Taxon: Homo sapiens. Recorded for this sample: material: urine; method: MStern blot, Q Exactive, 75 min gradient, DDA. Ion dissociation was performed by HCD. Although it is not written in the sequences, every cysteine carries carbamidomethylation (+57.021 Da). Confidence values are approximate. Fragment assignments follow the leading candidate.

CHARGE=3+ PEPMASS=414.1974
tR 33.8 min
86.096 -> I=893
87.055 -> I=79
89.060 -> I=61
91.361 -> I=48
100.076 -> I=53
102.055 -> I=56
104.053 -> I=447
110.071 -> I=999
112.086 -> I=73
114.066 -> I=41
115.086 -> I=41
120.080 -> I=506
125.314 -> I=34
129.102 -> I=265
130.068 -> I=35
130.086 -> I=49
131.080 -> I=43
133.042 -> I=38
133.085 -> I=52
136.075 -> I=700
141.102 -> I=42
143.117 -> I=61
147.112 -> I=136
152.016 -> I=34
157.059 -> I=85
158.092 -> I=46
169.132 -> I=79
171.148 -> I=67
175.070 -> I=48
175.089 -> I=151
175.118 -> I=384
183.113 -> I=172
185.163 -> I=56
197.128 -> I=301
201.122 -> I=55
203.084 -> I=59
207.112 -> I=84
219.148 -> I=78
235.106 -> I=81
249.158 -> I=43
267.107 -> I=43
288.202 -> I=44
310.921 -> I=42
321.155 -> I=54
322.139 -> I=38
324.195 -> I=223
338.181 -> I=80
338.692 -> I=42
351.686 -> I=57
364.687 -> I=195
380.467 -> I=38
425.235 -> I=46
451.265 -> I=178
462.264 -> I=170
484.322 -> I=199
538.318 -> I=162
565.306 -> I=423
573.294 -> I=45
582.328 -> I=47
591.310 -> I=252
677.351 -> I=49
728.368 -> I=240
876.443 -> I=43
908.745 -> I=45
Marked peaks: 175.118 -> y1 +R; 288.202 -> y2 +L; 451.265 -> y3 +Y; 565.306 -> y4 +N; 728.368 -> y5 +Y; 364.687 -> y5^2; 158.092 -> y1-NH3; 86.096 -> immonium L/I; 87.055 -> immonium N; 110.071 -> immonium H; 112.086 -> immonium R-NH3; 120.080 -> immonium F; 136.075 -> immonium Y
Top candidate: (ac)-ADHFYNYLR (80%); or MAYFHELSSR (10%)
Observed mass: 1239.570 Da